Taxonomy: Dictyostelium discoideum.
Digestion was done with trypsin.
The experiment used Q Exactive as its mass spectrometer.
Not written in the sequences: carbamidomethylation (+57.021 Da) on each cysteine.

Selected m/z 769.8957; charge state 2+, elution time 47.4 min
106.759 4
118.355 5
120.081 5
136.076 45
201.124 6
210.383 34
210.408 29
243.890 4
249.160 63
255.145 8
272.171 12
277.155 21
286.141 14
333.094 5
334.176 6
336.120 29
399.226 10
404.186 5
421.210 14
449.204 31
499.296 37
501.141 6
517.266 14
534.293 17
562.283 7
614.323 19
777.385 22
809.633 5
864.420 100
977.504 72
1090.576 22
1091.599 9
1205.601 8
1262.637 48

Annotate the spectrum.
y2 +PR 272.17, y4 +LN 499.30, y5 +D 614.32, y6 +Y 777.39, y7 +S 864.42, y8 +I 977.50, y9 +I 1090.58, y10 +D 1205.60, y11 +G 1262.64, b2 +LY 277.16, b3 +G 334.18, b4 +D 449.20, b5 +I 562.28, y2-NH3 255.15, a2 249.16, a4 421.21, a5 534.29, int. IS 201.12, int. GDI 286.14, int. YGD 336.12, int. GDII 399.23, imm(Y) 136.08

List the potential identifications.
- LYGDIISYDLNPR, 99%

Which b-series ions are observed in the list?
b2, b3, b4 and b5.